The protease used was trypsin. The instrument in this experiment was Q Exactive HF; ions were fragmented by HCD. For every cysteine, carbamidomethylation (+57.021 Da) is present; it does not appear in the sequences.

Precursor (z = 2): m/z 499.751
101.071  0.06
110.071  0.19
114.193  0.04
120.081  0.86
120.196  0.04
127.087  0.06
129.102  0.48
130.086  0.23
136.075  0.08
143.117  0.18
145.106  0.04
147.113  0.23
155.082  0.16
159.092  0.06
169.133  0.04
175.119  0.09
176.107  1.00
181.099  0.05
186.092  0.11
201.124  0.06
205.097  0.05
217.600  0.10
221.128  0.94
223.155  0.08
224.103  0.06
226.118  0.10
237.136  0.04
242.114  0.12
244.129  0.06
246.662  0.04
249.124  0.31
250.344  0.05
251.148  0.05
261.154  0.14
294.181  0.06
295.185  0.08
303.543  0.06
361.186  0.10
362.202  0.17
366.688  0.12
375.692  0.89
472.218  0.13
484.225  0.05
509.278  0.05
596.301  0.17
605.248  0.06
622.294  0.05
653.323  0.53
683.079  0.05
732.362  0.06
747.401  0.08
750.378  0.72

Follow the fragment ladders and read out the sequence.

The 2+ precursor ion, m/z 499.751, has neutral mass 997.487 Da.

Take water plus a proton (19.018) as the start and read the y series from the C-terminus:
y1 147.113: +128.095 = K
y2 261.154: +114.041 = N
y3 362.202: +101.048 = T
y4 509.278: +147.076 = F
y5 596.301: +87.023 = S
y6 653.323: +57.022 = G
y7 750.378: +97.055 = P
Remaining mass between the last y ion and MH+: 248.12 = a gap that may be F + T (this step gives no order)

What the steps support is {248.12}PGSFTNK; they leave the rest open.

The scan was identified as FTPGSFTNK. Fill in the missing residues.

FT accounts for the 248.12 gap (calc. 248.116).
Whole peptide: calculated 997.487 Da, measured 997.487.

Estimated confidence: secure, 99%
Assignments: 120.081 Imm-F | 127.087 int(PG-CO) | 129.102 y1-H2O | 130.086 y1-NH3 | 147.113 y1 | 155.082 int(PG) | 221.128 a2 | 224.103 int(PGS-H2O) | 242.114 int(PGS) | 244.129 y2-NH3 | 249.124 b2 | 261.154 y2 | 362.202 y3 | 366.688 y7-H2O++ | 375.692 y7++ | 472.218 b5-H2O | 509.278 y4 | 596.301 y5 | 653.323 y6 | 732.362 y7-H2O | 750.378 y7